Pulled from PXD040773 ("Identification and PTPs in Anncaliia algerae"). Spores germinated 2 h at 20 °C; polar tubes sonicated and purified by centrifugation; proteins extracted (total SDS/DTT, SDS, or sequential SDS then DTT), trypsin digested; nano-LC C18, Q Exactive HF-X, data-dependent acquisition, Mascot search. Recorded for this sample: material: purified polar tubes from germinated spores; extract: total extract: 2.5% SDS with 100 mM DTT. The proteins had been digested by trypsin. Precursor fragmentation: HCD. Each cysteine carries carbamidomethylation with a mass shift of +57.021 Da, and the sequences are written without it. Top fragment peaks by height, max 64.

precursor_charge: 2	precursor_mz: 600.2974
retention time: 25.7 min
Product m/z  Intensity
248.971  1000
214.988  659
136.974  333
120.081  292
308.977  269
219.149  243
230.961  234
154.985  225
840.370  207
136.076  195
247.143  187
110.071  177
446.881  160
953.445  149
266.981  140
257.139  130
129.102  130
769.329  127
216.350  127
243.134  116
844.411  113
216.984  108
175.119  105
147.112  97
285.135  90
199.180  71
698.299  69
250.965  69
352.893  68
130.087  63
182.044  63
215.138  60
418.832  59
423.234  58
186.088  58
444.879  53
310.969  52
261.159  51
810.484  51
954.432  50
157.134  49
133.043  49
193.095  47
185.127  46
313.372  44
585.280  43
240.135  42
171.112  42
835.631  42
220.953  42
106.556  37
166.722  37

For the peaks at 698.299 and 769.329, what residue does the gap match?
The residue matching the gap of 71.030 is alanine (A), residue mass 71.037.

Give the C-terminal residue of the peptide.
R, arginine.

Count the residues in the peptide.
10 residues.

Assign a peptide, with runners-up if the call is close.
VFIAACDTFR
Probability: 99%
Close rivals: none in contention

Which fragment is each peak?
175.119 → y1+
423.234 → y3+
698.299 → y5+
769.329 → y6+
840.370 → y7+
953.445 → y8+
247.143 → b2+
219.149 → a2+
120.081 → F immonium
133.043 → C(cam) immonium